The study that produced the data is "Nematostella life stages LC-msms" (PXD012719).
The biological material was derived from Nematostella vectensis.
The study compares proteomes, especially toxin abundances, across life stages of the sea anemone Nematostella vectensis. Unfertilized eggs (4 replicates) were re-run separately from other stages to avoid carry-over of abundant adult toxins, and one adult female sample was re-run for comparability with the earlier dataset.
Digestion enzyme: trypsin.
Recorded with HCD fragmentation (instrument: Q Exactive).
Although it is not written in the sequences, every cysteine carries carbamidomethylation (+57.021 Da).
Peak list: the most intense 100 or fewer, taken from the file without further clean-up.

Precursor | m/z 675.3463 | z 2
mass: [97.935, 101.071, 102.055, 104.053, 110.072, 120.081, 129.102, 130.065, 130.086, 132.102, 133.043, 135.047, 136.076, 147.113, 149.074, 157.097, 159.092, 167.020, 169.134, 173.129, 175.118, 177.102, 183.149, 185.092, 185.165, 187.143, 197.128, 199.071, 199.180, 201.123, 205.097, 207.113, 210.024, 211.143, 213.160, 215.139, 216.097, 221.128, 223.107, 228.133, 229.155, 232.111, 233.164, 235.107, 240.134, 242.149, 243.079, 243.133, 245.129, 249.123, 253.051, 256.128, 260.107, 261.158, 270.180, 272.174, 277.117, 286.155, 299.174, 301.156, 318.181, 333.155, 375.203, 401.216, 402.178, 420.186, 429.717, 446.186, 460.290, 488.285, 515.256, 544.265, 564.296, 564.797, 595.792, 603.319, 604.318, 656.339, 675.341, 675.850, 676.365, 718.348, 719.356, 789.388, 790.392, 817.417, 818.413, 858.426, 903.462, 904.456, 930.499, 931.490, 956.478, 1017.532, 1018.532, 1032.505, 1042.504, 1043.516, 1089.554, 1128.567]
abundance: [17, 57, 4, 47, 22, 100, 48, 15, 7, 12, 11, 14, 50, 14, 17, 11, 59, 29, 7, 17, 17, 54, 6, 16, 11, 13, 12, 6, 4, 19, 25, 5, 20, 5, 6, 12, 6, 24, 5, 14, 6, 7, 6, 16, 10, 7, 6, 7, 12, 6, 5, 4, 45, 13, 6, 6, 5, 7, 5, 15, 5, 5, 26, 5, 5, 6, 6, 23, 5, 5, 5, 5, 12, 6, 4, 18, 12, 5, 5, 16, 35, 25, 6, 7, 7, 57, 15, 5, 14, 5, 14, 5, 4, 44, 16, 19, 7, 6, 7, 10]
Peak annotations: 132.10 y1 +I, 318.18 y2 +W, 603.32 y4 +RE, 718.35 y5 +D, 817.42 y6 +V, 930.50 y7 +L, 1017.53 y8 +S, 205.10 b2 +GF, 333.16 b3 +Q, 420.19 b4 +S, 903.46 b8, 1032.51 b9 +E, 1128.57 y9-17, 564.30 y9-18^2, 402.18 b4-18, 515.26 b5-18, 177.10 a2, 675.34 precursor^2, 101.07 Q immonium, 102.06 E immonium, 120.08 F immonium, 159.09 W immonium, 564.80 y9-18^2 iso1, 604.32 y4 iso1, 719.36 y5 iso1, 818.41 y6 iso1, 1018.53 y8 iso1
Best hit: GFQSLVDREWI
Est. probability: 0.99
Mods: none; Molecular formula: C62H92N16O18; Theoretical neutral mass: 1348.6776 Da; Bonds covered: 9 of 10; Neutral mass: 1348.678 Da; Order not shown by the fragments: G1-F2